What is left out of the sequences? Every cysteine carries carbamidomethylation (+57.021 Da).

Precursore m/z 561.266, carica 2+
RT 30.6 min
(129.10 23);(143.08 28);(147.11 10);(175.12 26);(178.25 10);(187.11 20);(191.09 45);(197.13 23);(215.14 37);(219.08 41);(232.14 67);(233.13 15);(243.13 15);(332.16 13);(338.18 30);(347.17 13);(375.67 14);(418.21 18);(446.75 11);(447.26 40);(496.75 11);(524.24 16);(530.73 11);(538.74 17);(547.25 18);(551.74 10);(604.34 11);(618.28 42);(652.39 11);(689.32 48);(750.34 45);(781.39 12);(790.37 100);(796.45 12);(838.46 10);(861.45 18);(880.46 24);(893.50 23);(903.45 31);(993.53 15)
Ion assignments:
175.12 y1 +R
232.14 y2 +G
347.17 y3 +D
418.21 y4 +A
547.25 y5 +E
618.28 y6 +A
689.32 y7 +A
790.37 y8 +T
903.45 y9 +I
219.08 b2 +SM
332.16 b3 +I
191.09 a2
143.08 int. AA
197.13 int. IT-H2O
215.14 int. IT
Best candidate: SMITAAEADGR, probability 99%
Chemical formula: C44H76N14O18S | Monoisotopic mass: 1120.5183 Da | Cleavages seen: 9 of 10 | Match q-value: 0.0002 | Protein's organism: Moorella thermoacetica | Cleavage: one end was not made by the enzyme | Order taken from the database: S1-M2

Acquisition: The sample was obtained from Moorella thermoacetica ATCC 39073. Sample conditions: strain: ATCC 39073. The digest was prepared with trypsin. Acquired on Orbitrap Fusion Lumos with HCD.